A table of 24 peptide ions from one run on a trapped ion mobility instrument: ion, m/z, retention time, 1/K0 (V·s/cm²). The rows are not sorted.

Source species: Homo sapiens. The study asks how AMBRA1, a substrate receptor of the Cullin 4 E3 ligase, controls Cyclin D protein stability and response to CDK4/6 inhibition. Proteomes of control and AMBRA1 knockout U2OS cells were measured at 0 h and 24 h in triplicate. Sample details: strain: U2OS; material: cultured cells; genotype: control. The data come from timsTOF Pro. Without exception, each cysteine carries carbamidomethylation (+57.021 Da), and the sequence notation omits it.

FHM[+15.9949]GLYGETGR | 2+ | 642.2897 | 4.7 min | 0.939
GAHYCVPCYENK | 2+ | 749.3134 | 10.5 min | 1.006
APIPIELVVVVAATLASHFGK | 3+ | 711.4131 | 47.1 min | 1.015
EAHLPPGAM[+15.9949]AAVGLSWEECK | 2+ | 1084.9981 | 21.1 min | 1.213
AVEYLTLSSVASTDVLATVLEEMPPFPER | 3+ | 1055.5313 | 45.0 min | 1.103
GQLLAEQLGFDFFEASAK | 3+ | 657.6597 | 35.5 min | 0.899
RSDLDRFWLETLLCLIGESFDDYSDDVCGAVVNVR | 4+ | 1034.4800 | 47.0 min | 1.007
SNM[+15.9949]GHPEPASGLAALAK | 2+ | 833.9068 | 14.9 min | 1.081
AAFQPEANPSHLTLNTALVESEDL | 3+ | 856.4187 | 28.3 min | 0.990
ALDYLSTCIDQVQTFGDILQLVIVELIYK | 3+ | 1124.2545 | 47.3 min | 1.257
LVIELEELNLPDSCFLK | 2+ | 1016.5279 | 34.7 min | 1.193
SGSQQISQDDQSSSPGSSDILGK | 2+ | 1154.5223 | 13.2 min | 1.213
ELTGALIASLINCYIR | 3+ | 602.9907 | 40.6 min | 0.943
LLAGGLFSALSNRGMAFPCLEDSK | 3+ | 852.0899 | 31.0 min | 1.096
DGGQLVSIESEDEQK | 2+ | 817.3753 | 14.4 min | 1.046
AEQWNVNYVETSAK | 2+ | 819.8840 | 17.5 min | 1.102
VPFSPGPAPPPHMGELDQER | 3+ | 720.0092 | 19.5 min | 0.931
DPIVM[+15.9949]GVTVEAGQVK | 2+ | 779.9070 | 18.6 min | 1.051
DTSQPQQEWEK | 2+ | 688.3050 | 8.4 min | 0.946
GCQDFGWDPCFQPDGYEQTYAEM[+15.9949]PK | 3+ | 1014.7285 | 25.1 min | 1.039
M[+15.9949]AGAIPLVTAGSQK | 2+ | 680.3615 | 16.5 min | 0.988
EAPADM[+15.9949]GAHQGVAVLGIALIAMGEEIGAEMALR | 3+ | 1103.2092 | 47.0 min | 1.108
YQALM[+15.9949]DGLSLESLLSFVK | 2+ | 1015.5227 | 40.1 min | 1.209
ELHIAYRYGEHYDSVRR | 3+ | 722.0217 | 28.8 min | 0.963